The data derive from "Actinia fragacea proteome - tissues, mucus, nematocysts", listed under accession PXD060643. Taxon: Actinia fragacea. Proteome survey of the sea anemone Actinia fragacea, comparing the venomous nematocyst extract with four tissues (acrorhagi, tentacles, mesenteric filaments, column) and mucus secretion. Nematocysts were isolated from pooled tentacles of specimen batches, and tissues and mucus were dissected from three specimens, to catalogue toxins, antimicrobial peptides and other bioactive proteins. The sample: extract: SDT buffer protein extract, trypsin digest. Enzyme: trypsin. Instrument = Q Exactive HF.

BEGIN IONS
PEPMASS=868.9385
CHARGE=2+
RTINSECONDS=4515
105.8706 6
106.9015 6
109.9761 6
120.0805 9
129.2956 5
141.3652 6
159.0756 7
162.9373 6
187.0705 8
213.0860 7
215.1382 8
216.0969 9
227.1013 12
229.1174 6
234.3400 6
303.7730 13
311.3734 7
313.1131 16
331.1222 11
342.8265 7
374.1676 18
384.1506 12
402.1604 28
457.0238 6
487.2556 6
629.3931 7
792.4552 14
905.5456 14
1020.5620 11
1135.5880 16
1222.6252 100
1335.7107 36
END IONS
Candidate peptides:
#1 DASGAISDDLYEIVLR (prob. 0.99)
Matched intensity: 73%
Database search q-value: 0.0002
Observed mass: 1735.862 Da
Residues whose order the peaks leave open: D1-A2, S3-G4, E12-R16
Interpreted peaks:
629.3931: y5
792.4552: y6
905.5456: y7
1020.5620: y8
1135.5880: y9
1222.6252: y10
1335.7107: y11
187.0705: b2
331.1222: b4
402.1604: b5
313.1131: b4-H2O
384.1506: b5-H2O
159.0756: a2
374.1676: a5
216.0969: int ASG
229.1174: int DL